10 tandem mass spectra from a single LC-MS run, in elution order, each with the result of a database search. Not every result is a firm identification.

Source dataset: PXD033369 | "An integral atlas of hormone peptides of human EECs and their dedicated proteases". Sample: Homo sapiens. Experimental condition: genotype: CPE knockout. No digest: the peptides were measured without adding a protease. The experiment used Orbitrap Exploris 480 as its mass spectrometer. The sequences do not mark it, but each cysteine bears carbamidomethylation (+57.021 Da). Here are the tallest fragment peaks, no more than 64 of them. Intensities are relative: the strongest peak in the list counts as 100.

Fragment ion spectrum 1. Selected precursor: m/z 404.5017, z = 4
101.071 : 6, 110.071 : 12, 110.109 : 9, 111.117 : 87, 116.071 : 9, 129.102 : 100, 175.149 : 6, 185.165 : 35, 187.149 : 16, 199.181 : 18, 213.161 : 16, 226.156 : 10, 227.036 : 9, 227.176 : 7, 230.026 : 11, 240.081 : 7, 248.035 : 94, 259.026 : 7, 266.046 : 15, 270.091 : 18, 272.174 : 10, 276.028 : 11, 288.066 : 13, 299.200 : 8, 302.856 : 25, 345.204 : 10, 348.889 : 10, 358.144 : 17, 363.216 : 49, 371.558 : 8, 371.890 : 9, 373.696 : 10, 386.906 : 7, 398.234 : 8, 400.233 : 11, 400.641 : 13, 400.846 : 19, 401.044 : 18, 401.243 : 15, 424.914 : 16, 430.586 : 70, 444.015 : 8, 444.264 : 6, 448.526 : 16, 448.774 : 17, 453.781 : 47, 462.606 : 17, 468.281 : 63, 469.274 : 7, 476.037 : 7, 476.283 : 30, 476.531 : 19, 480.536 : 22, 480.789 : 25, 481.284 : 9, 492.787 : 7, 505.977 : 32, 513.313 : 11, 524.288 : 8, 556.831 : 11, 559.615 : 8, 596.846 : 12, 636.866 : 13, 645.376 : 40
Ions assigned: [(596.846, "y10 2+"), (398.234, "y10 3+"), (645.376, "y11 2+"), (430.586, "y11 3+"), (468.281, "y12 3+"), (505.977, "y13 3+"), (213.161, "b2"), (129.102, "y1-NH3"), (524.288, "y9-NH3 2+"), (636.866, "y11-NH3 2+"), (185.165, "a2"), (110.071, "immonium H")]
ID: VLLPKKTESHHKAK-[-0.9840] (70%)
Precursor neutral mass: 1613.978 Da

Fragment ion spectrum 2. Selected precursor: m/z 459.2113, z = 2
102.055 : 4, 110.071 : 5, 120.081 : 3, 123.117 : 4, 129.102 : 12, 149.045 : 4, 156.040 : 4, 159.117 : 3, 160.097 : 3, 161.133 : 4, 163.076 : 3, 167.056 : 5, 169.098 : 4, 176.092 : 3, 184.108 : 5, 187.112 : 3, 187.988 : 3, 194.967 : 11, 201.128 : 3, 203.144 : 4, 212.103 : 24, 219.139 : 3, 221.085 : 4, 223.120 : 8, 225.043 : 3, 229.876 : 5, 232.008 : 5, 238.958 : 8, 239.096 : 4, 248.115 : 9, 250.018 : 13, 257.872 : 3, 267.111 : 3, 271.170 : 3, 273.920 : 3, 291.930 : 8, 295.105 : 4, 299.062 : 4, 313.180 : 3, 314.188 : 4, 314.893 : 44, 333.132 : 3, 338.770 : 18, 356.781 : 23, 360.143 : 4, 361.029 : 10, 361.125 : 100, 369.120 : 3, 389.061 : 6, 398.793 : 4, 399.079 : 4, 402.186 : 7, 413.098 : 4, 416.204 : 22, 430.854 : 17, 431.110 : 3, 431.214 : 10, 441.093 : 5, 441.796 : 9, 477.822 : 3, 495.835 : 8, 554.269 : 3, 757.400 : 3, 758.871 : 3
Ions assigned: no assignments
ID: none found
Precursor neutral mass: 916.408 Da

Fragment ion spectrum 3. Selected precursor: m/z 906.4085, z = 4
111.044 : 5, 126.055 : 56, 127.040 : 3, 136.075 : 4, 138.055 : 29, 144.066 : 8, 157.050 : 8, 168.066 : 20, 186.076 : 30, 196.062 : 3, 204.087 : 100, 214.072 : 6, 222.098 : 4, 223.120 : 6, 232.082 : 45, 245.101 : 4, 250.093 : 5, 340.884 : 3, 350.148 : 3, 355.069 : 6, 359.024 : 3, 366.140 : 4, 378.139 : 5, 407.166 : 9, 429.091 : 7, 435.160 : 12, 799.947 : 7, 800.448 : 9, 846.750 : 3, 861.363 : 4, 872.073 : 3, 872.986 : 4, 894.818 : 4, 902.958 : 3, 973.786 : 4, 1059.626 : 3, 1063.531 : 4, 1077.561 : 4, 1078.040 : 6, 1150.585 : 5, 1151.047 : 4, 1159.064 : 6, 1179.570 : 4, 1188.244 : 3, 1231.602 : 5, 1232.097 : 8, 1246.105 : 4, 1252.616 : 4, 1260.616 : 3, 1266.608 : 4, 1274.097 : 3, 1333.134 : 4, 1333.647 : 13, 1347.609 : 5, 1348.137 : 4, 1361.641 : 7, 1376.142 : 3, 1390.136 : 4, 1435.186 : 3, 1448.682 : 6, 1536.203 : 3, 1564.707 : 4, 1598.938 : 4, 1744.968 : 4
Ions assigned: no assignments
ID: none found
Precursor neutral mass: 3621.605 Da

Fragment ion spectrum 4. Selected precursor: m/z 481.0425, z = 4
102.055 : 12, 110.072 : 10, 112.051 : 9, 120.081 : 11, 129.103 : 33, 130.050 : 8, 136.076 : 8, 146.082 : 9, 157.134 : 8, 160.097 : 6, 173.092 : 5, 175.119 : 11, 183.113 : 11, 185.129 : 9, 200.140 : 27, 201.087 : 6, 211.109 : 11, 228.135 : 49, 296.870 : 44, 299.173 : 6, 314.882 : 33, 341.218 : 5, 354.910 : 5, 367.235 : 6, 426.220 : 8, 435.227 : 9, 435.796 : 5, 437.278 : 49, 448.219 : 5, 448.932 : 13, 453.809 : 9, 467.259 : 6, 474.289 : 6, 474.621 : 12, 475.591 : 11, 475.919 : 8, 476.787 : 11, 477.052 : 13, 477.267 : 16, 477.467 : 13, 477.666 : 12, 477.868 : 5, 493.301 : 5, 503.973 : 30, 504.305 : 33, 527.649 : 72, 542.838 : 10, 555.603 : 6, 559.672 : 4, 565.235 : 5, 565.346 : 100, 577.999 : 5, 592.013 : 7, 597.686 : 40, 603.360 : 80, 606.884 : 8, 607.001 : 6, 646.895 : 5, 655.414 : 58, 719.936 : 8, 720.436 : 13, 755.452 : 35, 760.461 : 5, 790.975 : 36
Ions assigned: [(175.119, "y1"), (493.301, "y9 2+"), (542.838, "y10 2+"), (606.884, "y11 2+"), (655.414, "y12 2+"), (437.278, "y12 3+"), (719.936, "y13 2+"), (755.452, "y14 2+"), (503.973, "y14 3+"), (790.975, "y15 2+"), (527.649, "y15 3+"), (565.346, "y16 3+"), (603.360, "y17 3+"), (228.135, "b2"), (341.218, "b3"), (646.895, "y12-NH3 2+"), (211.109, "b2-NH3"), (200.140, "a2"), (476.787, "parent-NH3 4+"), (157.134, "internal LA-CO"), (173.092, "internal AE-CO"), (185.129, "internal LA"), (201.087, "internal AE"), (299.173, "internal NLA"), (102.055, "immonium E"), (504.305, "y14 3+ M+1"), (720.436, "y13 2+ M+1")]
ID: INLAAEPKVNRGKAGVKR (99%)
Precursor neutral mass: 1920.141 Da

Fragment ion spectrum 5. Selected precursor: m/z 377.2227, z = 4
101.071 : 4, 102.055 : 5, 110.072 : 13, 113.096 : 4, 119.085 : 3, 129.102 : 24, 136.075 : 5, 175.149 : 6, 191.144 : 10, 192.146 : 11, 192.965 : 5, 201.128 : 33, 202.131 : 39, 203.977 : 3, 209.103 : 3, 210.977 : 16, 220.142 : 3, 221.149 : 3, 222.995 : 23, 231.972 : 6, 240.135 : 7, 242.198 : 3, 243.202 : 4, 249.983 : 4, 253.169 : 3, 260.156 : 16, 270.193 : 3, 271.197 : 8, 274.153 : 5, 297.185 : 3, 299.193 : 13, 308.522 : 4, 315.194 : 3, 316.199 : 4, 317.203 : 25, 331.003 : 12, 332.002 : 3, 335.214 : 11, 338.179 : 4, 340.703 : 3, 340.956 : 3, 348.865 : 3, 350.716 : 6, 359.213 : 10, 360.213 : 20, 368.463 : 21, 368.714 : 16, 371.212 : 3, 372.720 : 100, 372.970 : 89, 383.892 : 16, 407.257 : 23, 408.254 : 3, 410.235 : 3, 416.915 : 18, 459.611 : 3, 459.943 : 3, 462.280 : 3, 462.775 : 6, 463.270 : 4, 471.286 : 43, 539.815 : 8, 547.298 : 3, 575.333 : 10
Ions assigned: [(350.716, "y6 2+"), (407.257, "y7 2+"), (471.286, "y8 2+"), (539.815, "y9 2+"), (360.213, "y9 3+"), (575.333, "y10 2+"), (383.892, "y10 3+"), (416.915, "y11 3+"), (459.611, "y12 3+"), (371.212, "y3-NH3"), (462.775, "y8-NH3 2+"), (240.135, "b2-H2O"), (547.298, "b5-H2O"), (274.153, "b5-H2O 2+"), (338.179, "b6-H2O 2+"), (102.055, "a1"), (372.720, "parent-H2O 4+"), (209.103, "internal AH"), (242.198, "internal LR-CO"), (270.193, "internal LR"), (101.071, "immonium Q"), (110.072, "immonium H"), (372.970, "parent-H2O 4+ M+1"), (459.943, "y12 3+ M+1")]
ID: EKVAHQLQALRRG (95%)
Precursor neutral mass: 1504.862 Da

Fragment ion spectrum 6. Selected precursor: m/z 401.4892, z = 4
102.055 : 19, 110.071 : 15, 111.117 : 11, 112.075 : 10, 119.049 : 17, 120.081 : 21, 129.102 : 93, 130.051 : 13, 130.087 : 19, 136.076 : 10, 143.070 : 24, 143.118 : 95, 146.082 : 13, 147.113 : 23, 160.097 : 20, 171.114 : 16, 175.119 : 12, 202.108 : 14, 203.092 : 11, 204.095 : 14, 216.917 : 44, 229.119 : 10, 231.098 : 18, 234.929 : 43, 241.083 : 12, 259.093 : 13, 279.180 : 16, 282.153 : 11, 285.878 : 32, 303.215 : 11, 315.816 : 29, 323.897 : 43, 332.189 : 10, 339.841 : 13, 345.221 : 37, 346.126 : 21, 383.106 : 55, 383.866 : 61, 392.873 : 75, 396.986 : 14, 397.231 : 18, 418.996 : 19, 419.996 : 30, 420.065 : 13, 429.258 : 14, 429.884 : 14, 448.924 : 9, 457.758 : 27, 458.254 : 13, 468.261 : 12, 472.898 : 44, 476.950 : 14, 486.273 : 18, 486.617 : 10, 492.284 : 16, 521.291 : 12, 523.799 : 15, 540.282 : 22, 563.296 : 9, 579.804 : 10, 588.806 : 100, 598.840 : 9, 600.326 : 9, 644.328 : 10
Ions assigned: [(147.113, "y1"), (345.221, "y6 2+"), (523.799, "y9 2+"), (429.258, "b4"), (279.180, "b5 2+"), (457.758, "b8 2+"), (486.273, "b9 2+"), (598.840, "b11 2+"), (129.102, "y1-H2O"), (130.087, "y1-NH3"), (458.254, "y8-H2O 2+"), (396.986, "parent-H2O 4+"), (397.231, "parent-NH3 4+"), (102.055, "immonium E"), (120.081, "immonium F")]
ID: RSGKKLEDGPKFLK (90%)
Precursor neutral mass: 1601.928 Da

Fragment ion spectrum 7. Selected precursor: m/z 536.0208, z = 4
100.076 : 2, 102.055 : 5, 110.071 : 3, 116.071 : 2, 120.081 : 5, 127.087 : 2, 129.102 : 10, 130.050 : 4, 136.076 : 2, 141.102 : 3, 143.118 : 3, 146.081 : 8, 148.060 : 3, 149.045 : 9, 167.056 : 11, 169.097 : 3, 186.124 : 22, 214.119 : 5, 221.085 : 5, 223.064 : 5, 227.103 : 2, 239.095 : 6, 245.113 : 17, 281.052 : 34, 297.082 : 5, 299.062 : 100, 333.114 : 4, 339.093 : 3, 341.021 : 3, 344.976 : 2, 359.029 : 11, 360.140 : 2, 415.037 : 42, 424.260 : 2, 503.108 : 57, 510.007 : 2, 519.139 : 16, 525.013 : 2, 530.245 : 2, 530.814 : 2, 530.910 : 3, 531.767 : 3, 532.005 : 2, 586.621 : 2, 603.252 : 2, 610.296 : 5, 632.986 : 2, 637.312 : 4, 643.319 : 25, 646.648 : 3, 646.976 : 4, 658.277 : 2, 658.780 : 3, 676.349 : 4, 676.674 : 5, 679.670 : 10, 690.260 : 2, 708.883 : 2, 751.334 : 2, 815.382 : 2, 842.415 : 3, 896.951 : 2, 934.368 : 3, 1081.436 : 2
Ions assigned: [(148.060, "y1"), (245.113, "y2"), (360.140, "y3"), (934.368, "y8"), (1081.436, "y9"), (658.277, "y11 2+"), (751.334, "y13 2+"), (815.382, "y14 2+"), (586.621, "y15 3+"), (610.296, "y16 3+"), (643.319, "y17 3+"), (676.349, "y18 3+"), (214.119, "b2"), (530.814, "b10 2+"), (632.986, "b17 3+"), (130.050, "y1-H2O"), (227.103, "y2-H2O"), (186.124, "a2"), (531.767, "parent-NH3 4+"), (102.055, "immonium E"), (110.071, "immonium H"), (120.081, "immonium F"), (658.780, "y11 2+ M+1")]
ID: NVVAKKSVPHFSDEDKDPE (99%)
Precursor neutral mass: 2140.054 Da

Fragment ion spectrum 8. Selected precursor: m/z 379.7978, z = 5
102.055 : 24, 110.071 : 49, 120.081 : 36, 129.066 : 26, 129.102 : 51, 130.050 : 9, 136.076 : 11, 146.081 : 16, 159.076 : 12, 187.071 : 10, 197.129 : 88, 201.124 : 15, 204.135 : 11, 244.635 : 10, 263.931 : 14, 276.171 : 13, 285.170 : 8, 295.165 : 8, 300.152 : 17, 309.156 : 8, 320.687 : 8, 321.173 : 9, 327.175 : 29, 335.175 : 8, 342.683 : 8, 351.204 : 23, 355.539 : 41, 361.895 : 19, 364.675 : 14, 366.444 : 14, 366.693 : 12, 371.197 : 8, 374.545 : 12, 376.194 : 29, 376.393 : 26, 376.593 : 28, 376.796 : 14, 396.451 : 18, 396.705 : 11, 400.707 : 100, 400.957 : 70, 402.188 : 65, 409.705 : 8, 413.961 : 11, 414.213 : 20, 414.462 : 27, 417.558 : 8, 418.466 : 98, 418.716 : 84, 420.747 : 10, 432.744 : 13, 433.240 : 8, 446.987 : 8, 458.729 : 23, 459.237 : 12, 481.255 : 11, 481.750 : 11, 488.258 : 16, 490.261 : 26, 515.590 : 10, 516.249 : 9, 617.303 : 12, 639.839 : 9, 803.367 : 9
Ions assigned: no assignments
ID: unknown
Precursor neutral mass: 1893.953 Da

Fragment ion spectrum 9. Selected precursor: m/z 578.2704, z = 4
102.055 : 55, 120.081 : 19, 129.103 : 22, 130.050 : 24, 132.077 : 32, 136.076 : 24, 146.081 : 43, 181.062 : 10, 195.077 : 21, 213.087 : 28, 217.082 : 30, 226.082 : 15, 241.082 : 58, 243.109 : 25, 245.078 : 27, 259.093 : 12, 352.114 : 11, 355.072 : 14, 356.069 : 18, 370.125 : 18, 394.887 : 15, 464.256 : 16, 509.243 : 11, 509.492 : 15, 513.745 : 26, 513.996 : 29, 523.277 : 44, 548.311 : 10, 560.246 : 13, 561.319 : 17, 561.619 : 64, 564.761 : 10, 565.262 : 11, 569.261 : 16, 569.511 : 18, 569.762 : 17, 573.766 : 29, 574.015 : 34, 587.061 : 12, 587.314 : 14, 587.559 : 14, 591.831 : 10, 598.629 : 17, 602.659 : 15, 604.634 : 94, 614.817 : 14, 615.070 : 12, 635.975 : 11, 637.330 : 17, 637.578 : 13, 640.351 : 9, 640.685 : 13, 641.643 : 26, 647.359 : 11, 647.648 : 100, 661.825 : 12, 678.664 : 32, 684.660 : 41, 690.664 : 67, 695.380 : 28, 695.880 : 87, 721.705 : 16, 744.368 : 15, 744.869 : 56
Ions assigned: [(548.311, "y9 2+"), (591.831, "y10 2+"), (394.887, "y10 3+"), (523.277, "y13 3+"), (561.619, "y14 3+"), (604.634, "y15 3+"), (647.648, "y16 3+"), (690.664, "y17 3+"), (241.082, "b2"), (370.125, "b3"), (352.114, "b3-H2O"), (213.087, "a2"), (573.766, "parent-H2O 4+"), (574.015, "parent-NH3 4+"), (102.055, "immonium E"), (120.081, "immonium F")]
ID: [-17.0265]-QEEEEDNRDSSMKLSFRAR (90%)
Precursor neutral mass: 2309.052 Da

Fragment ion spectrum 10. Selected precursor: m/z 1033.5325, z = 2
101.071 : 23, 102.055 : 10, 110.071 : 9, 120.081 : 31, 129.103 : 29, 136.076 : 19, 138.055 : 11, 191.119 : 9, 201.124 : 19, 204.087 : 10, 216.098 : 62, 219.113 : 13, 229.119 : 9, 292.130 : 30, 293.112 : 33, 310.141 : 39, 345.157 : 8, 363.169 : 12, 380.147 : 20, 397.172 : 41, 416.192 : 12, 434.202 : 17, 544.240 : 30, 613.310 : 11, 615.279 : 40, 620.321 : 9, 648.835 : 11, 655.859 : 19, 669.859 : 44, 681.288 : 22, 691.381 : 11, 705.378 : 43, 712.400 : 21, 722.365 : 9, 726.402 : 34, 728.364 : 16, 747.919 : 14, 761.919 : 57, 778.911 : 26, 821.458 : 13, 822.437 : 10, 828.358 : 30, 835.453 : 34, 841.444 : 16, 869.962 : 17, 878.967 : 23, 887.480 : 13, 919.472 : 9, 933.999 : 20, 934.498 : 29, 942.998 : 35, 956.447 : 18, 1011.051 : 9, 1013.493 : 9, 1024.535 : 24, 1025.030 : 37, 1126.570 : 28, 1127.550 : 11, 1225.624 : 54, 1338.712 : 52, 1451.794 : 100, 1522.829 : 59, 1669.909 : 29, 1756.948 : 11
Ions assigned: [(310.141, "y2"), (397.172, "y3"), (544.240, "y4"), (615.279, "y5"), (728.364, "y6"), (841.444, "y7"), (919.472, "y16 2+"), (229.119, "b2"), (681.288, "b6"), (828.358, "b7"), (956.447, "b8"), (1225.624, "b11"), (613.310, "b11 2+"), (1338.712, "b12"), (669.859, "b12 2+"), (1451.794, "b13"), (726.402, "b13 2+"), (1522.829, "b14"), (761.919, "b14 2+"), (1669.909, "b15"), (835.453, "b15 2+"), (1756.948, "b16"), (878.967, "b16 2+"), (942.998, "b17 2+"), (292.130, "y2-H2O"), (293.112, "y2-NH3"), (380.147, "y3-NH3"), (869.962, "b16-H2O 2+"), (933.999, "b17-H2O 2+"), (934.498, "b17-NH3 2+"), (201.124, "a2"), (1024.535, "parent-H2O 2+"), (1025.030, "parent-NH3 2+"), (191.119, "internal AF-CO"), (216.098, "internal SQ"), (219.113, "internal AF"), (345.157, "internal FSQ-H2O"), (363.169, "internal FSQ"), (434.202, "internal AFSQ"), (101.071, "immonium Q"), (102.055, "immonium E"), (110.071, "immonium H"), (120.081, "immonium F"), (136.076, "immonium Y")]
ID: DLGEEHFKGLVLIAFSQY (95%)
Precursor neutral mass: 2065.050 Da